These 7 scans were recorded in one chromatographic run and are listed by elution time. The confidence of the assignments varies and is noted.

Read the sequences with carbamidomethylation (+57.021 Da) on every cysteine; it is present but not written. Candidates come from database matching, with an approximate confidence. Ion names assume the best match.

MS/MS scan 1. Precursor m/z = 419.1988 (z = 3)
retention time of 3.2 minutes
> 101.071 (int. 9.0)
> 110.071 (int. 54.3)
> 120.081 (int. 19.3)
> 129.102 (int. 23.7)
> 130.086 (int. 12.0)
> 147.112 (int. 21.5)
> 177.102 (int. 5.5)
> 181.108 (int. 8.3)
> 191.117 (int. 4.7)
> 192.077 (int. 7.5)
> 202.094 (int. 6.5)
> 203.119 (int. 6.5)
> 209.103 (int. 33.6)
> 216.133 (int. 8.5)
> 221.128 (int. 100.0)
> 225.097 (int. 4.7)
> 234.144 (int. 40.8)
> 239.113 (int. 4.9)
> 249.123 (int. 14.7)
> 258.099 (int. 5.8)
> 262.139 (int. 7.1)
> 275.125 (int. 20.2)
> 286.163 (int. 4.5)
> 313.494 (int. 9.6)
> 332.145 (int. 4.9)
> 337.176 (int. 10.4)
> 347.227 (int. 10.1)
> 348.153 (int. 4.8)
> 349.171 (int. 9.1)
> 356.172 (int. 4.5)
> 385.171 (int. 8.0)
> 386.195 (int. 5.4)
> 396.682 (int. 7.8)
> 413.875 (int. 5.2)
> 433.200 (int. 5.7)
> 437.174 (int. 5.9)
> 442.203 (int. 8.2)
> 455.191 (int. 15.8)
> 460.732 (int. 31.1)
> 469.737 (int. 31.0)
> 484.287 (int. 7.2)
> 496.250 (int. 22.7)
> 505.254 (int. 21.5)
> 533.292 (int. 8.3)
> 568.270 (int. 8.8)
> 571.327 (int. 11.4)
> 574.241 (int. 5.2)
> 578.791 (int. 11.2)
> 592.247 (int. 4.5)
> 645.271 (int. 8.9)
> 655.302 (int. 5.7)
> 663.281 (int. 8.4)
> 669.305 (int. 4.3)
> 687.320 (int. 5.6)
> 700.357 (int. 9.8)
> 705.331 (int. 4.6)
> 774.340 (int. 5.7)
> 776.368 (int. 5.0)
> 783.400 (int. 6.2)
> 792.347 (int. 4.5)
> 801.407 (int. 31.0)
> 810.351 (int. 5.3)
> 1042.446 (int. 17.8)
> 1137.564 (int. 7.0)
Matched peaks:
129.102 → y(1)-H2O+
130.086 → y(1)-NH3+
147.112 → y(1)+
216.133 → y(2)-H2O+
234.144 → y(2)+
396.682 → b(8)++
774.340 → b(8)-H2O+
792.347 → b(8)+
Candidate: KGGDGYVDTESK
Chance of being right: 90%
Bonds covered: 3 of 11

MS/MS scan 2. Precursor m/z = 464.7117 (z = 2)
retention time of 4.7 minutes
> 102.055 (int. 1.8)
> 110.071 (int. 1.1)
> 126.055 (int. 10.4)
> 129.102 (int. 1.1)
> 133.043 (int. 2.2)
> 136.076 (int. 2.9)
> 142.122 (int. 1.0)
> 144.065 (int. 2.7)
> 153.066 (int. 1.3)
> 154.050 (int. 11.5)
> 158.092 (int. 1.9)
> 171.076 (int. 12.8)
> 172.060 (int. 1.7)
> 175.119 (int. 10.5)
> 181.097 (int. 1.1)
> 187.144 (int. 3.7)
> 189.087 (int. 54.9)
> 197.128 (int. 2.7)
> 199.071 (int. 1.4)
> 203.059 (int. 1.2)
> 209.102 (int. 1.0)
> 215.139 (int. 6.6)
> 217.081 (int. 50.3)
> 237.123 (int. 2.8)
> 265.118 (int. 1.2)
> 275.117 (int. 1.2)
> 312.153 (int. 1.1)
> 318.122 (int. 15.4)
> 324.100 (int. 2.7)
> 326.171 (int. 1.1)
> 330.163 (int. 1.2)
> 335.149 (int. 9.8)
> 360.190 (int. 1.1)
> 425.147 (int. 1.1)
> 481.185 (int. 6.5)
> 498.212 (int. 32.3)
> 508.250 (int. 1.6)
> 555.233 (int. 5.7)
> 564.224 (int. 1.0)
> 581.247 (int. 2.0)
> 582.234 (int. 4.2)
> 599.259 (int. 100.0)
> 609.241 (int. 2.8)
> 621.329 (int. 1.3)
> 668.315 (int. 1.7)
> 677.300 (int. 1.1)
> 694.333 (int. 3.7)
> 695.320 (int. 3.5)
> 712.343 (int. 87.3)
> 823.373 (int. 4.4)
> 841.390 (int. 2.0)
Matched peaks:
102.055 → imm E
133.043 → imm C(cam)
136.076 → imm Y
158.092 → y(1)-NH3+
175.119 → y(1)+
187.144 → internal IT-CO
189.087 → a(2)+
197.128 → internal IT-H2O
199.071 → b(2)-H2O+
215.139 → internal IT
217.081 → b(2)+
237.123 → internal TY-CO
265.118 → internal TY
312.153 → b(3)-H2O+
318.122 → y(2)-NH3+
324.100 → internal YC
330.163 → b(3)+
335.149 → y(2)+
425.147 → internal TYC
481.185 → y(3)-NH3+
498.212 → y(3)+
581.247 → y(4)-H2O+
582.234 → y(4)-NH3+
599.259 → y(4)+
694.333 → y(5)-H2O+
695.320 → y(5)-NH3+
712.343 → y(5)+
823.373 → y(6)-H2O+
841.390 → y(6)+
Candidate: SEITYCR
Chance of being right: 99%
Bonds covered: 6 of 6

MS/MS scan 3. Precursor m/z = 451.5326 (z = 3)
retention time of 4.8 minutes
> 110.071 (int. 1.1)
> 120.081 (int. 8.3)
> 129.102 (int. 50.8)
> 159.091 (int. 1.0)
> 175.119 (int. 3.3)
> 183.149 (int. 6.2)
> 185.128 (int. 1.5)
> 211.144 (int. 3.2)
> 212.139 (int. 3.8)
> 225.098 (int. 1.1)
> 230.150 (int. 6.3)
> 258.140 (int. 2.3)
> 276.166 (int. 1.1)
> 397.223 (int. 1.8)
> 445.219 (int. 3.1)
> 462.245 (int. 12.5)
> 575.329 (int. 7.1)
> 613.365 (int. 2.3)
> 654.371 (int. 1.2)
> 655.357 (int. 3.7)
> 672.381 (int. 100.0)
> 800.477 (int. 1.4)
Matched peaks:
110.071 → imm H
120.081 → imm F
129.102 → y(1)-H2O+
258.140 → y(2)-NH3+
Candidate: FFSHFCHDQK
Chance of being right: 60%

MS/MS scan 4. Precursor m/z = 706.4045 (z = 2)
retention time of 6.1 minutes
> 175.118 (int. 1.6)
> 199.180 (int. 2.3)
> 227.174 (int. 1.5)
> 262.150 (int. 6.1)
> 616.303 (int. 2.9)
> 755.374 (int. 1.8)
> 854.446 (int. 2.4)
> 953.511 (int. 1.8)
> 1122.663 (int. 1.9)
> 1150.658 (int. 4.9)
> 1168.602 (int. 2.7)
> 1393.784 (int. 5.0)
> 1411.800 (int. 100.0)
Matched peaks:
175.118 → y(1)+
199.180 → a(2)+
227.174 → b(2)+
262.150 → y(2)+
616.303 → y(5)+
755.374 → y(6)-NH3+
854.446 → y(7)-NH3+
953.511 → y(8)-NH3+
1122.663 → a(10)+
1150.658 → b(10)+
1168.602 → y(10)-NH3+
1411.800 → precursor+
Candidate: LLSQVVRPQESR
Chance of being right: 90%
Bonds covered: 4 of 11

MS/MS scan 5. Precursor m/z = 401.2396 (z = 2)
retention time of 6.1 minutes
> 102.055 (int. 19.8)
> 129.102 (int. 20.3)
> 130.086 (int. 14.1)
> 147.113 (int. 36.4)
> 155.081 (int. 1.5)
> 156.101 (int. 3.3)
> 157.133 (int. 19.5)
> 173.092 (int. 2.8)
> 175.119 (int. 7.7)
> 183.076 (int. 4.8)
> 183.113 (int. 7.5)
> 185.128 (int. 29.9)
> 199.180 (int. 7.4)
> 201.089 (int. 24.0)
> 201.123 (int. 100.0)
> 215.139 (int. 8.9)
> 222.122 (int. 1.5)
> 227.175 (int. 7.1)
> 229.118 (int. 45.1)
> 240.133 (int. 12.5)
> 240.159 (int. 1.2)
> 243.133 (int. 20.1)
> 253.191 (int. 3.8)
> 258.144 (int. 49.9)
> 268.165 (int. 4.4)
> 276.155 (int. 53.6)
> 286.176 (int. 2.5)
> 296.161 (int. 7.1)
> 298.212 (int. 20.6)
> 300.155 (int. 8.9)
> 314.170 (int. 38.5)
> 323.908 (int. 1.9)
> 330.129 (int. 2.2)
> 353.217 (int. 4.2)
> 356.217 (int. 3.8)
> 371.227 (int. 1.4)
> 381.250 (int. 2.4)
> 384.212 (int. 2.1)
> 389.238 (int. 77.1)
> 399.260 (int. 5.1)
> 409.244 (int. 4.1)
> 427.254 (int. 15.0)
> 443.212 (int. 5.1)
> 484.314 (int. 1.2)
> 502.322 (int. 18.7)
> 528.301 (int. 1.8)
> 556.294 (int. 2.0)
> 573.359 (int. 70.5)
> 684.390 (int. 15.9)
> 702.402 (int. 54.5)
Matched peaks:
102.055 → imm E
129.102 → y(1)-H2O+
130.086 → y(1)-NH3+
147.113 → y(1)+
157.133 → internal AI-CO
173.092 → internal EA-CO
183.076 → internal EA-H2O
185.128 → internal AI
199.180 → internal IL-CO
201.089 → internal EA
201.123 → a(2)+
215.139 → internal LE-CO
227.175 → internal IL
229.118 → b(2)+
243.133 → internal LE
258.144 → y(2)-H2O+
276.155 → y(2)+
296.161 → internal EAI-H2O
298.212 → internal AIL
300.155 → b(3)+
314.170 → internal EAI
356.217 → internal ILE
371.227 → y(3)-H2O+
389.238 → y(3)+
427.254 → internal EAIL
484.314 → y(4)-H2O+
502.322 → y(4)+
573.359 → y(5)+
684.390 → y(6)-H2O+
702.402 → y(6)+
Candidate: VEAILEK
Chance of being right: 99%
Bonds covered: 6 of 6

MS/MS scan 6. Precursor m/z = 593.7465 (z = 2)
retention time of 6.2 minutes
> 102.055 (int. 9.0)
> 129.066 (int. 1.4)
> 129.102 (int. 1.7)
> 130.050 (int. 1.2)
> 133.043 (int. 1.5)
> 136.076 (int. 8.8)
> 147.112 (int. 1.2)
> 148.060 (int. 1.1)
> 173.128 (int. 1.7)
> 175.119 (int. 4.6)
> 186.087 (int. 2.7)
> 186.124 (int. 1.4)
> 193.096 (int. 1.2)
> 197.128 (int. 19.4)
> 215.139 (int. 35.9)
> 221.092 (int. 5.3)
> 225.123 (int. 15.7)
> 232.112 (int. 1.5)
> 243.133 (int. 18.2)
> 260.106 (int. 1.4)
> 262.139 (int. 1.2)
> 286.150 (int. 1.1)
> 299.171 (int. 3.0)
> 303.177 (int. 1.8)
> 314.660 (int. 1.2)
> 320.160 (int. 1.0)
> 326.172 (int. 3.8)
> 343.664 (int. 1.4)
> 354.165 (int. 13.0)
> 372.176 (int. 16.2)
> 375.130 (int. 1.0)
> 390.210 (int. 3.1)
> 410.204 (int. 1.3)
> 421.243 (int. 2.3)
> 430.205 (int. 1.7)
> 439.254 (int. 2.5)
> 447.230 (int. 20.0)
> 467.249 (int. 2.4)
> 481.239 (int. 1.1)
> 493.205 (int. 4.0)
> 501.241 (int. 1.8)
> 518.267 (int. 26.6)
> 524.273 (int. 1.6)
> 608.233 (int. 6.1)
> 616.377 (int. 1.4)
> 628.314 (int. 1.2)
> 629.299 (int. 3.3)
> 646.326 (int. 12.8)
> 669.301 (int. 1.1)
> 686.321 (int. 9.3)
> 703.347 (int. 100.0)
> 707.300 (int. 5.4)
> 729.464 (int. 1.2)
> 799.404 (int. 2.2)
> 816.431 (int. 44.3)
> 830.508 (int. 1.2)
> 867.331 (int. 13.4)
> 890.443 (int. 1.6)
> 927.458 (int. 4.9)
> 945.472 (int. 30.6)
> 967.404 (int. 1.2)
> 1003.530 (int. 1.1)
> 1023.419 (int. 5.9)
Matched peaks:
129.102 → y(1)-H2O+
133.043 → imm C(cam)
136.076 → imm Y
147.112 → y(1)+
193.096 → a(2)+
221.092 → b(2)+
262.139 → y(2)+
320.160 → b(3)+
493.205 → y(4)+
608.233 → y(5)+
707.300 → y(6)+
867.331 → y(7)+
1023.419 → y(9)+
Candidate: YGVCVDCADK
Chance of being right: 90%
Bonds covered: 8 of 9

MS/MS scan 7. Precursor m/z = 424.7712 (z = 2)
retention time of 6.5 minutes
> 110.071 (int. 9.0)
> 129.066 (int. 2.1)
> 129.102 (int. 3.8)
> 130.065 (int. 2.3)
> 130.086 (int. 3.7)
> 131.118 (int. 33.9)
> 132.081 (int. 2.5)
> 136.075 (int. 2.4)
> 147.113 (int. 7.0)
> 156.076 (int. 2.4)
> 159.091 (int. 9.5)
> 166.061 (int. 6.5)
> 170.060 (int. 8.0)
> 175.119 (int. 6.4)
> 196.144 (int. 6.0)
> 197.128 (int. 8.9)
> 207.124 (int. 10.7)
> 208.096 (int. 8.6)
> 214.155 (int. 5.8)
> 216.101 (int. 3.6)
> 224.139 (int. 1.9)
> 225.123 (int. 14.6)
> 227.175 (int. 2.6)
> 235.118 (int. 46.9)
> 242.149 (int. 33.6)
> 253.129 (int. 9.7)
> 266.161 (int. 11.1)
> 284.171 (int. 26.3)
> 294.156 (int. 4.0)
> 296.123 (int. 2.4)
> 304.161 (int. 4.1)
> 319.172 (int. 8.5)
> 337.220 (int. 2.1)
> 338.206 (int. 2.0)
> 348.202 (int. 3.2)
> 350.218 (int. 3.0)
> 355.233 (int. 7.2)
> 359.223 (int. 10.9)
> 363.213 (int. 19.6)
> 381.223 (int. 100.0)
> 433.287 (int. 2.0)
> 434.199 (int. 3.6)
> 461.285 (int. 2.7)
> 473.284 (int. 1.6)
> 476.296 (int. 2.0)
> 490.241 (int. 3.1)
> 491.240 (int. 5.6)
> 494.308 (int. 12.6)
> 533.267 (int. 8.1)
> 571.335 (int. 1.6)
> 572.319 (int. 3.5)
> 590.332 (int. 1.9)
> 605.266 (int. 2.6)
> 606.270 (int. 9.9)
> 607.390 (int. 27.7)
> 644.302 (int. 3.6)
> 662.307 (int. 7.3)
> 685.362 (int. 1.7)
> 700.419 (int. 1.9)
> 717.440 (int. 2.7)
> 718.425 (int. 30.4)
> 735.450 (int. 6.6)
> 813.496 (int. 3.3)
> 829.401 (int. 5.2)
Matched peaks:
110.071 → imm H
129.102 → y(1)-H2O+
130.086 → y(1)-NH3+
147.113 → y(1)+
207.124 → internal PH-CO
214.155 → a(2)+
224.139 → b(2)-H2O+
225.123 → b(2)-NH3+
227.175 → internal LL
235.118 → internal PH
242.149 → b(2)+
266.161 → y(2)-H2O+
284.171 → y(2)+
337.220 → b(3)-H2O+
338.206 → b(3)-NH3+
348.202 → internal LPH
355.233 → b(3)+
363.213 → y(3)-H2O+
381.223 → y(3)+
461.285 → internal LLPH
476.296 → y(4)-H2O+
494.308 → y(4)+
607.390 → y(5)+
718.425 → y(6)-NH3+
735.450 → y(6)+
Candidate: LQLLPHK
Chance of being right: 99%
Bonds covered: 6 of 6

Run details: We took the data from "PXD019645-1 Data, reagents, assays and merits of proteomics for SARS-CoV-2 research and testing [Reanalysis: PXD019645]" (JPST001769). Enzymatic digestion was performed using trypsin. Mass spectrometer: Orbitrap Fusion Lumos.